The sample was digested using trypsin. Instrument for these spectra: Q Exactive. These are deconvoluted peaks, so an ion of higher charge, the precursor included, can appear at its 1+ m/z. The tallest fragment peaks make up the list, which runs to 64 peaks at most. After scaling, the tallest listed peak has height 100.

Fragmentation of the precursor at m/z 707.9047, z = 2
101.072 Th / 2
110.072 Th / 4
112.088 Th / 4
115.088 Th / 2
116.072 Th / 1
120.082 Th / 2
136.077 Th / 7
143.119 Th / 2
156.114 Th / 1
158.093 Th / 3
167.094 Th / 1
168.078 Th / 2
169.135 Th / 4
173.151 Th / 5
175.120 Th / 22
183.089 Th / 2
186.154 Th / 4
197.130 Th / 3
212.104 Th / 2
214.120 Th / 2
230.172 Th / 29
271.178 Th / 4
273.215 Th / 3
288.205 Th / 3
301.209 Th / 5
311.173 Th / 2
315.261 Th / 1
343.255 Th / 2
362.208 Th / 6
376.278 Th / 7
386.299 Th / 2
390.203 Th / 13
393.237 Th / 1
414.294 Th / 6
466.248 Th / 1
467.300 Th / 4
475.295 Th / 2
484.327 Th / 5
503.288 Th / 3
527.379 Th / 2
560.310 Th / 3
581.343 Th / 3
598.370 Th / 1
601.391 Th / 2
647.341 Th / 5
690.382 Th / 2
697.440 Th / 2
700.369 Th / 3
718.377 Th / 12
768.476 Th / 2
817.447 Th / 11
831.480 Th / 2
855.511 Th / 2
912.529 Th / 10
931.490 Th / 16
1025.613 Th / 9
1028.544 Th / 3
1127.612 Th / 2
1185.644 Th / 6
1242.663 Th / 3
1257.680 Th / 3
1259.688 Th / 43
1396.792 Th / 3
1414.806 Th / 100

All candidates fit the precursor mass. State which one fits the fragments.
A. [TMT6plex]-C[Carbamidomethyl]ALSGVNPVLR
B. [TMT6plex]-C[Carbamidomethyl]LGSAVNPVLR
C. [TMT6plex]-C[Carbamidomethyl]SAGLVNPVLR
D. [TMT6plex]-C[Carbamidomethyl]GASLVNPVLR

Candidate B: [TMT6plex]-C[Carbamidomethyl]LGSAVNPVLR. Totals of matched b and y ions: 12 for A, 18 for B, 12 for C and 12 for D.

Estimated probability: 99%
Fragment ions:
  175.120 y1
  288.205 y2
  484.327 y4
  598.370 y5
  697.440 y6
  768.476 y7
  855.511 y8
  912.529 y9
  1025.613 y10
  390.203 b1
  503.288 b2
  560.310 b3
  647.341 b4
  718.377 b5
  817.447 b6
  931.490 b7
  1028.544 b8
  1127.612 b9
  158.093 y1-17
  271.178 y2-17
  467.300 y4-17
  581.343 y5-17
  700.369 b5-18
  362.208 a1
  475.295 a2
  690.382 a5
  1414.806 precursor
  311.173 int(VNP)
  112.088 imm. R-17
  230.172 whole tag